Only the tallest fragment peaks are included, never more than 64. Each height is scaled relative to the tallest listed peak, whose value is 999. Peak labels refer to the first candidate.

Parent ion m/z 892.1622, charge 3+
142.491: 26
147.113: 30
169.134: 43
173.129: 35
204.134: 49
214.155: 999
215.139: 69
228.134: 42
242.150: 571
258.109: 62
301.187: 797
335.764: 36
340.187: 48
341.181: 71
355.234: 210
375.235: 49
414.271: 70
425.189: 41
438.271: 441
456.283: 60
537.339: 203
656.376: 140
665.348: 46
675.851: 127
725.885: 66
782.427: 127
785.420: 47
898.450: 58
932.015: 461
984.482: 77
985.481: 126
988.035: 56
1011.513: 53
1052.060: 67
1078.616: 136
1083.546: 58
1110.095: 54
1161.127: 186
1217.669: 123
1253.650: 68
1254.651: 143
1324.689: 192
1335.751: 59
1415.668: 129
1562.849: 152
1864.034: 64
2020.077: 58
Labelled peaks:
214.155  a2+
301.187  y3+
242.150  b2+
932.015  y17++
438.271  b4-H2O+
355.234  b3+
537.339  b5-H2O+
656.376  PPSFVK internal
1078.616  y10+
414.271  y4+
215.139  LT internal
1052.060  y19-NH3++
258.109  QE internal
456.283  b4+
1335.751  y12+
1110.095  y20++
204.134  y2+
340.187  EPL internal
665.348  PEPLEV internal
228.134  VQ internal
147.113  y1+
Assignment: (cam)-ALLTVQEPPSFVKEPEPLEVLPGK [0.40]

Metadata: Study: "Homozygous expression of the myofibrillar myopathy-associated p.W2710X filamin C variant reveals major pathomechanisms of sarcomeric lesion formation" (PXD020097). The sample material stems from Mus musculus. Sample conditions: material: soleus muscle fiber sarcoplasm, laser-microdissected; extract: tryptic digest. Digest: trypsin. For these measurements the instrument was Q Exactive.